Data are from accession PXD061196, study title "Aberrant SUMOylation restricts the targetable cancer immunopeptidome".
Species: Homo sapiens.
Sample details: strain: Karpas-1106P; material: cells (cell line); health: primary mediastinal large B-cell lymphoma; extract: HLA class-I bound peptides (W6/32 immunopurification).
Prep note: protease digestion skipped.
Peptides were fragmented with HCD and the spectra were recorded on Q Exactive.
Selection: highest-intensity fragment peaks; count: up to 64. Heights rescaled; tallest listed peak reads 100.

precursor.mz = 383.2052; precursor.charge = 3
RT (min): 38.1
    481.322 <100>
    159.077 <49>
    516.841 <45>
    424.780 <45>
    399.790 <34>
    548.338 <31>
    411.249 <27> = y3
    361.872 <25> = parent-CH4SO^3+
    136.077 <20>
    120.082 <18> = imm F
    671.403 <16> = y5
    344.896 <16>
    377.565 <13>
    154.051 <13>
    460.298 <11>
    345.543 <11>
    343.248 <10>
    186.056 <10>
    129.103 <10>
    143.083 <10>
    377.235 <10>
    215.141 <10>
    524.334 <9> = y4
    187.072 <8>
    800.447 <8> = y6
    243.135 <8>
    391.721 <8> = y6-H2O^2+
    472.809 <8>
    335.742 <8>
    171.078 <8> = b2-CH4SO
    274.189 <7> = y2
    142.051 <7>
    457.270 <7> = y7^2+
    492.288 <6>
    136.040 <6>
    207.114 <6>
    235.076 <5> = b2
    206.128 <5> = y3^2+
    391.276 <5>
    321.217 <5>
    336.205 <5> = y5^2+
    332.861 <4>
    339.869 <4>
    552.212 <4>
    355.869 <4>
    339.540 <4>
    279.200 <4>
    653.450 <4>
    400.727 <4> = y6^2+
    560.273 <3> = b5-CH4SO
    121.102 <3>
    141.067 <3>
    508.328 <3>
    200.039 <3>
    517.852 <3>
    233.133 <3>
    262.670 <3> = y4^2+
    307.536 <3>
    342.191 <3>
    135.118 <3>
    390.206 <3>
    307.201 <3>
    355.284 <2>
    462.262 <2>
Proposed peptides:
1. SM[+15.9949]LEFLHRV: very strong, 99%
Mods: oxidation on M2; Monoisotopic mass: 1146.5856 Da; Mass error: +7.1 ppm; Share of listed intensity explained: 22%; Protein: Acid-sensing ion channel 2 (ASIC2, Q16515); Order not shown by the fragments: S1-M2, R8-V9